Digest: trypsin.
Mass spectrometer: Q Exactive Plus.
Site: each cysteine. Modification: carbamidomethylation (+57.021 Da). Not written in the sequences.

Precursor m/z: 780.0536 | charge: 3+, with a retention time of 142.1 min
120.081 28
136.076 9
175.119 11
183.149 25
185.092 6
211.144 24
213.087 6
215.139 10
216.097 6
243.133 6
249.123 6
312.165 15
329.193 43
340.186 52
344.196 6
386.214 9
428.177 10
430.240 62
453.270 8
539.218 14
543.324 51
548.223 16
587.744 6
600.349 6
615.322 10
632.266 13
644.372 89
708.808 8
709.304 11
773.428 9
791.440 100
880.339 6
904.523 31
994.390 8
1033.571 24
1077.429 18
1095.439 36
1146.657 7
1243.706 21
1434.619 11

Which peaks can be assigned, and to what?
immonium F (120.081); y1 (175.119); internal PL-CO (183.149); a2 (185.092); internal PL (211.144); b2 (213.087); internal TI (215.139); internal NT (216.097); internal LE (243.133); internal FT (249.123); y3-NH3 (312.165); y3 (329.193); internal PLE (340.186); b4 (428.177); y4 (430.240); internal PLEI (453.270); y5 (543.324); b6 (632.266); y6 (644.372); y7-H2O (773.428); y7 (791.440); y8 (904.523); b9 (994.390); y9 (1033.571); b10-H2O (1077.429); b10 (1095.439); y10 (1146.657); y11 (1243.706); b13 (1434.619)

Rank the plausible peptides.
1. DPNTGFM(ox)TNTPLEIFTITPGR - high, 99%